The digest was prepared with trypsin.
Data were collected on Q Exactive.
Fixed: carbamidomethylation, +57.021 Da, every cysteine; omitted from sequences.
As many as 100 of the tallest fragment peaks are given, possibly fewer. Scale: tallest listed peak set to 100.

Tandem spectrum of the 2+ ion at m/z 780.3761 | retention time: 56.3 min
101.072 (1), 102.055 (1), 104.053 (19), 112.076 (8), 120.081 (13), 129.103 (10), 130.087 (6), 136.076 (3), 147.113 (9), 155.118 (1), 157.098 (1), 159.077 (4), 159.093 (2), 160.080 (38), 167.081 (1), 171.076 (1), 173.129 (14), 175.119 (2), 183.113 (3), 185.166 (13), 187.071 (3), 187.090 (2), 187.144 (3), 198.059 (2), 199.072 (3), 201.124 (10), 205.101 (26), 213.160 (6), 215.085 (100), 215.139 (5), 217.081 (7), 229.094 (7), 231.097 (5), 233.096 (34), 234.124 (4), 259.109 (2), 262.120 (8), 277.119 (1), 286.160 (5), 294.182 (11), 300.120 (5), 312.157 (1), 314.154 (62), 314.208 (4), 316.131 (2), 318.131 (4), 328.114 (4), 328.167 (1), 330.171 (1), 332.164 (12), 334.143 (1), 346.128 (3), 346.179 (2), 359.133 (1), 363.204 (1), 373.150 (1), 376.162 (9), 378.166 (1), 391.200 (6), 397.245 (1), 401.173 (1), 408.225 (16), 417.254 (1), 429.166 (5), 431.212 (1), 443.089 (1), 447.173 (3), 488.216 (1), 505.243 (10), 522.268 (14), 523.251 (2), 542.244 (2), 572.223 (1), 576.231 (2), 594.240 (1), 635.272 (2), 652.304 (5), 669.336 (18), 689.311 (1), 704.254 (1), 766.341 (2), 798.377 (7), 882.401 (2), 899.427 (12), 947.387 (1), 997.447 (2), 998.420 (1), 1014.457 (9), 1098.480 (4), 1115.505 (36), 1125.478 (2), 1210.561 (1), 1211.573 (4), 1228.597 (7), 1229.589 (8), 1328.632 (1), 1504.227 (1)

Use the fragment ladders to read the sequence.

The precursor sits at m/z 780.3761 with charge 2+, so the neutral mass is 1558.738 Da.

y series | from C-terminus | start H2O + H+ (19.018):
y1 147.113: +128.095 = K
y2 294.182: +147.069 = F
y3 408.225: +114.043 = N
y4 522.268: +114.043 = N
y5 669.336: +147.068 = F
y6 798.377: +129.041 = E
y7 899.427: +101.050 = T
y8 1014.457: +115.030 = D
y9 1115.505: +101.048 = T
y10 1228.597: +113.092 = L/I
What remains between the final y ion and the whole peptide (MH+)? 331.15 = a gap that this step does not resolve

b series, read from the N-terminus, starting from a proton (1.007):
b2 233.096: +232.089 = a gap that could be M + T
b3 332.164: +99.068 = V

Result: <232.089>VLTDTEFNNFK, incomplete where a mass is shown. L is written for L/I.

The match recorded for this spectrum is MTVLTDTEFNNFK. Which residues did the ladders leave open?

Gap 232.089 -> MT (232.088)
The peptide's calculated mass is 1558.734 Da.

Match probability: 99%
Fragment annotation:
102.055  imm E
104.053  imm M
120.081  imm F
129.103  y1-H2O
130.087  y1-NH3
147.113  y1
173.129  internal TV-CO
183.113  internal TV-H2O
185.166  internal VL-CO
187.144  internal LT-CO
199.072  internal TD-H2O
201.124  internal TV
205.101  a2
213.160  internal VL
215.085  b2-H2O
215.139  internal LT
217.081  internal TD
229.094  internal NN
231.097  internal TE
233.096  b2
234.124  internal FN-CO
259.109  internal EF-H2O
262.120  internal FN
277.119  internal EF
294.182  y2
300.120  internal TDT-H2O
314.154  b3-H2O
314.208  internal TVL
318.131  internal TDT
328.114  internal DTE-H2O
332.164  b3
346.128  internal DTE
376.162  internal FNN
378.166  internal TEF
391.200  y3-NH3
408.225  y3
431.212  internal LTDT
447.173  internal TDTE
505.243  y4-NH3
522.268  y4
652.304  y5-NH3
669.336  y5
798.377  y6
882.401  y7-NH3
899.427  y7
1014.457  y8
1098.480  y9-NH3
1115.505  y9
1228.597  y10